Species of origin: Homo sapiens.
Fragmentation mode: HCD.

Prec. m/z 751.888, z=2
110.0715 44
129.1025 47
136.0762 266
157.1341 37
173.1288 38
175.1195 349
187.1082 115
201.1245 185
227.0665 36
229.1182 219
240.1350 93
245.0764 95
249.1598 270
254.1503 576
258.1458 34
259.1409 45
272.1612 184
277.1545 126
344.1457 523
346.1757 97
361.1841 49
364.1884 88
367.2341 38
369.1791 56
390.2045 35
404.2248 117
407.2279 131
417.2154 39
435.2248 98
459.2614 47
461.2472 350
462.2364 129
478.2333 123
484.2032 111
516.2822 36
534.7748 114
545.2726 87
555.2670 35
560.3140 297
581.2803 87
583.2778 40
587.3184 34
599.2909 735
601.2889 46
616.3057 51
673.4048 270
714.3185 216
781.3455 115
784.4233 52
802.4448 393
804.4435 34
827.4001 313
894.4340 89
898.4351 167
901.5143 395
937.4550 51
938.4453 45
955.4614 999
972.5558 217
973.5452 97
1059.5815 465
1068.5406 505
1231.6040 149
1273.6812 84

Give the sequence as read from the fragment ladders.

Converting the precursor at m/z 751.888 (2+) to neutral mass gives 1501.761 Da.

With water plus a proton (19.018) as the starting point, the y ladder from the C-terminus reads:
y1 175.1195: +156.1017 = R
y ion 361.1841: +186.0646 = a gap that could be W, or A + D, or E + G
y ion 462.2364: +101.0523 = T
y ion 599.2909: +137.0545 = H
y ion 714.3185: +115.0276 = D
y ion 827.4001: +113.0816 = L/I
y ion 898.4351: +71.0350 = A
y ion 955.4614: +57.0263 = G
y ion 1068.5406: +113.0792 = L/I
y ion 1231.6040: +163.0634 = Y
From the final y ion to the full peptide (MH+): 271.16 = a gap, left open

b series, N-terminal residue first, counted from a proton (1.007):
b ion 272.1612: +271.1539 = a gap, left open
b ion 435.2248: +163.0636 = Y

Reading, N- to C-terminus: {271.1539}YLGALDHT{186.0646}R (unresolved stretches are given as masses). I and L are not distinguished.

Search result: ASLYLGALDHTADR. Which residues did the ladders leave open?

271.1539 Da is ASL, whose residues add up to 271.153.
186.0646 Da is AD, whose residues add up to 186.064.
The peptide's calculated mass is 1501.753 Da.

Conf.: secure, 99%
Assignments:
175.12,y1
361.18,y3
462.24,y4
599.29,y5
714.32,y6
827.40,y7
898.44,y8
955.46,y9
478.23,y9^2+
1068.54,y10
534.77,y10^2+
1231.60,y11
616.31,y11^2+
272.16,b3
435.22,b4
581.28,y5-18
937.46,y9-18
938.45,y9-17
254.15,b3-18
417.22,b4-18
587.32,b6-18
407.23,a4
173.13,int(SL-28)
201.12,int(SL)
229.12,int(LD)
249.16,int(LY-28)
277.15,int(LY)
346.18,int(SLY-18)
364.19,int(SLY)
110.07,imm(H)
136.08,imm(Y)